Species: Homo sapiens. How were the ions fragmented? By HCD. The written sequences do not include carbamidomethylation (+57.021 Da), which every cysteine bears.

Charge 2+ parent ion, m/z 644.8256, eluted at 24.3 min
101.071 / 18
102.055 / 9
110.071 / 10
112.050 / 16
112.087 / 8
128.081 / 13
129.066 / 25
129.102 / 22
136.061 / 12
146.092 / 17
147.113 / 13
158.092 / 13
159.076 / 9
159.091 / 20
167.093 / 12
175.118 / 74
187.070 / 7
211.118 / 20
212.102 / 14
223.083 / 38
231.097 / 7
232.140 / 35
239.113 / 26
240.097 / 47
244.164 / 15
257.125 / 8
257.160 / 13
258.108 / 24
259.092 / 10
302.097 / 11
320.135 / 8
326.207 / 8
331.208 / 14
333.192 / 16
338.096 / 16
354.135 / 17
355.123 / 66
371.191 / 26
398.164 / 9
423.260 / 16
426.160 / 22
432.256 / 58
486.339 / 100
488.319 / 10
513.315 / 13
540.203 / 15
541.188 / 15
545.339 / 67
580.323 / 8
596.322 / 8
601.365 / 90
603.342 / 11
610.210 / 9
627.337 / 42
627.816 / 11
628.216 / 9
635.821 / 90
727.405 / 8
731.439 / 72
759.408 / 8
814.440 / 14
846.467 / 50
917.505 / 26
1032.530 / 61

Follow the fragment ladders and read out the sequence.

The uncharged mass of the precursor at m/z 644.8256 (2+) is 1287.637 Da.

The y series goes from the C-terminus, and its starting value is water plus a proton (19.018):
y1 175.118: +156.100 = R
y2 232.140: +57.022 = G
y3 331.208: +99.068 = V
y4 432.256: +101.048 = T
y5 545.339: +113.083 = L/I
y7 731.439: +186.100 = a mass that would fit S + V
y8 846.467: +115.028 = D
y9 917.505: +71.038 = A
y10 1032.530: +115.025 = D
Intact peptide (MH+) less the final y ion: 256.11 = perhaps Q + Q

That gives [gap 256.11]DAD[gap 186.100]LTVGR; these steps do not settle the rest. L = Leu or Ile.

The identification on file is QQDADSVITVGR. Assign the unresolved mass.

256.11 Da is QQ, whose residues add up to 256.117.
186.100 Da is SV, whose residues add up to 186.100.
The whole peptide comes to 1287.642 Da, against 1287.637 measured.

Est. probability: 0.99
Fragment assignments: 635.821 [prec-H2O++], 175.118 [y1+], 731.439 [y7+], 545.339 [y5+], 355.123 [b3-NH3+], 1032.530 [y10+], 432.256 [y4+], 846.467 [y8+], 240.097 [b2-NH3+], 232.140 [y2+], 917.505 [y9+], 239.113 [b2-H2O+], 426.160 [b4-NH3+], 101.071 [a1+], 540.203 [b5-H2O+], 541.188 [b5-NH3+], 331.208 [y3+], 158.092 [y1-NH3+], 302.097 [internal-DAD], 628.216 [b6-NH3+], 159.076 [internal-DA-CO], 257.125 [b2+], 112.087 [immonium R-NH3], 187.070 [internal-DA]